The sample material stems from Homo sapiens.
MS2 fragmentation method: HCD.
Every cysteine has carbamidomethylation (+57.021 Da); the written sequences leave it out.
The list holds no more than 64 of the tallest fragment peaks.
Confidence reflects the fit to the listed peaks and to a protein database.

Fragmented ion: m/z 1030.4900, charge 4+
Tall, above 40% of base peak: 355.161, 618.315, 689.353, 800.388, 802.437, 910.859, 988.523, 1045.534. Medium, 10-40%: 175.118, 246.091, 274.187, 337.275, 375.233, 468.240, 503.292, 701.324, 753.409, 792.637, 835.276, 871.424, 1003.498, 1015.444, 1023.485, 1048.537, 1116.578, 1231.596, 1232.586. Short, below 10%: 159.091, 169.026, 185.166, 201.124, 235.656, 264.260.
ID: [+42.0106]-CLQNSAIIATPEQLQAAYEDGFHQCDAGWLADQTVR (strong)
Error: +10.0 ppm
Source protein: Aggrecan core protein (ACAN, P16112)
Species: Homo sapiens
Observed mass: 4117.931 Da
Interpreted peaks:
- imm(W), 159.091
- y1+, 175.118
- int. TV, 201.124
- y2+, 274.187
- int. PEQ, 355.161
- y3+, 375.233
- int. PEQL, 468.240
- y4+, 503.292
- y5+, 618.315
- y6+, 689.353
- y7+, 802.437
- y8+, 988.523
- y9+, 1045.534
- y10+, 1116.578
- y11+, 1231.596